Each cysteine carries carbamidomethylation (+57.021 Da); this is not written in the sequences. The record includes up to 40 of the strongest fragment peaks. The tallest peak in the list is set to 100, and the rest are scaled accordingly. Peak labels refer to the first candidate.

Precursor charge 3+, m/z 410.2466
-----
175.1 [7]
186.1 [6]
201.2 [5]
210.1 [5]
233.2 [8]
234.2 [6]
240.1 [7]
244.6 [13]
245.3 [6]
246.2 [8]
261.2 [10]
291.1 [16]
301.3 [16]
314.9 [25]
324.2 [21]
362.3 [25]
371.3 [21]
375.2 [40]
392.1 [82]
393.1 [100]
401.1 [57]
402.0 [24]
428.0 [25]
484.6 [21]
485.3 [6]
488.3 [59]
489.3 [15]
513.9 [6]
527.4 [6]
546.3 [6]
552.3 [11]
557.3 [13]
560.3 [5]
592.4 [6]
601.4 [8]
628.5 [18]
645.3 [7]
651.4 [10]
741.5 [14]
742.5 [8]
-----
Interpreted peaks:
* 175.1 = y1
* 246.2 = y2
* 375.2 = y3
* 488.3 = y4
* 601.4 = y5
* 301.3 = y5++
* 401.1 = y7++
* 186.1 = b2
* 527.4 = b5
* 628.5 = b6
* 314.9 = b6++
* 741.5 = b7
* 371.3 = b7++
* 428.0 = b8++
* 362.3 = b7-H2O++
* 489.3 = y4 M+1
* 742.5 = b7 M+1
Best candidate: GKLEVTIIEAR
Probability: 0.99
Modifications: none | Molecular formula: C54H97N15O17 | Bonds covered: 8 of 10 | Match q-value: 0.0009 | From protein: Serine/threonine-protein kinase SCH9 (SCH9, P11792) | Taxon: Saccharomyces cerevisiae | Order not shown by the fragments: G1-K2, L3-E4

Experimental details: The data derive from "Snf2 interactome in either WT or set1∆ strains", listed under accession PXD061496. organism=Saccharomyces cerevisiae. Enzymatic digestion was performed using trypsin. Mass spectrometer: Orbitrap Fusion. Fragment masses are of low resolution, good to about 0.5 m/z.